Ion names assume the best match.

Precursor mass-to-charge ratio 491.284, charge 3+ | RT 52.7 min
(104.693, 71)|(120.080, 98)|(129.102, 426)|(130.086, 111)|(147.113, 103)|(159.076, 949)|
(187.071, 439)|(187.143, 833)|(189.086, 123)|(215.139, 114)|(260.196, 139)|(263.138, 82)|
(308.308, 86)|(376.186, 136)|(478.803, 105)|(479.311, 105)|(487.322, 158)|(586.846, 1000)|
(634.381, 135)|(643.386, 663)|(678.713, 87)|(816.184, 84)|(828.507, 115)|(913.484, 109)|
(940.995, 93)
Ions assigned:
129.102: y1-H2O
130.086: y1-NH3
147.113: y1
159.076: a2
187.071: b2
187.143: y3++
260.196: y2
478.803: y8++
487.322: y4
586.846: y10++
634.381: y11-H2O++
643.386: y11++
828.507: y7
Potential peptides:
- DAISEKDLINLLK - 99%
Mods: none
Formula: C65H114N16O22
Monoisotopic mass: 1470.8294 Da
Explained intensity: 81%
Bonds covered: 8 of 12
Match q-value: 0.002

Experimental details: Conditions of this sample: organism: Tityus metuendus; material: crude soluble venom; extract: multi-enzymatic limited digestion (trypsin, Glu-C, chymotrypsin); method: nanoLC-MS/MS, Q Exactive Plus, positive mode, DDA Top12. Ion dissociation was performed by HCD.